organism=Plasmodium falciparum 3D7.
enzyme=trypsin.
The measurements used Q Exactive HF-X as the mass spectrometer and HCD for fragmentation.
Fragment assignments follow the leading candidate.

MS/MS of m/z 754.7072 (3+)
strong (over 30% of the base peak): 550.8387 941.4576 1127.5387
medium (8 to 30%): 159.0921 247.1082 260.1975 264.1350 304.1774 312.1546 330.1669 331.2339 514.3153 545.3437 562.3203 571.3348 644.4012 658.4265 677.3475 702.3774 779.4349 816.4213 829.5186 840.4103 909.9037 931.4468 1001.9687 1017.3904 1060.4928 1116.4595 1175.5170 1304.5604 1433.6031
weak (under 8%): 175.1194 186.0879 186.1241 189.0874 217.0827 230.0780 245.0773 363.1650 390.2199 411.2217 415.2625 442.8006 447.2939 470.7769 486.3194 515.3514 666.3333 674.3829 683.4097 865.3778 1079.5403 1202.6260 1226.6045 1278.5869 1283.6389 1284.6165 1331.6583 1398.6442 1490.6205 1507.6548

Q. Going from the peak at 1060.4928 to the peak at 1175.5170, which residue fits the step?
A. Delta = 115.0242; match: aspartate (D) (residue mass 115.0269).

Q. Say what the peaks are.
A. y2 at 260.1975 | b2 at 304.1774 | y3 at 331.2339 | y8++ at 415.2625 | y9-H2O++ at 470.7769 | a4 at 486.3194 | b4 at 514.3153 | y5 at 515.3514 | b5 at 571.3348 | y6 at 644.4012 | y12++ at 666.3333 | a6 at 674.3829 | b6 at 702.3774 | b7 at 816.4213 | y8 at 829.5186 | b15-H2O++ at 865.3778 | b16++ at 909.9037 | b8 at 931.4468 | b18++ at 1001.9687 | b9 at 1060.4928 | b10 at 1175.5170 | y11 at 1202.6260 | b11 at 1304.5604 | y12 at 1331.6583 | b12 at 1433.6031 | b13 at 1490.6205

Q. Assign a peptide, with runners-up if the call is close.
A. {"RFPLGMNDEDEEGKEALAIK": 0.99}

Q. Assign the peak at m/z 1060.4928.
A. m/z 1060.4928 represents b9, namely the first 9 residues (RFPLGMNDE), charge 1+.

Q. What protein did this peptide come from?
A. Knob-associated histidine-rich protein (P13817), residues 212 to 231; it is shared, with other genes numbering 2.